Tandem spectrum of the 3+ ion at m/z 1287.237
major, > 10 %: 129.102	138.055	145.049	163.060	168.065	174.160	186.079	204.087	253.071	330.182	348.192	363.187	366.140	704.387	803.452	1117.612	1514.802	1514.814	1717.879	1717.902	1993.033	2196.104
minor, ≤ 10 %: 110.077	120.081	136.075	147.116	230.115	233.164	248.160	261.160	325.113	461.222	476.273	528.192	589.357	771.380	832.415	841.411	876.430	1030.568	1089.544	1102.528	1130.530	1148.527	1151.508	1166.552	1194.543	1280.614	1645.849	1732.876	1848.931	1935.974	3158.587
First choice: FISMPSNVSNIVDLLDTK plus an N-glycan near 1867 Da; its composition is open (prob. 90%)
Explained peaks:
120.081 → imm. F
129.102 → y1-18
138.055 → oxonium HexNAc fragment
168.065 → oxonium HexNAc-2H2O
186.079 → oxonium HexNAc-H2O
204.087 → oxonium HexNAc
233.164 → a2
248.160 → y2
261.160 → b2
330.182 → b3-18
348.192 → b3
363.187 → y3
366.140 → oxonium HexHexNAc
461.222 → b4-18
476.273 → y4
528.192 → oxonium Hex2HexNAc
589.357 → y5
704.387 → y6
803.452 → y7
876.430 → b8
1117.612 → y10
1514.802 → y14
1645.849 → y15
1732.876 → y16
1993.033 → Y0
2196.104 → Y1

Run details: The proteins were cleaved with trypsin.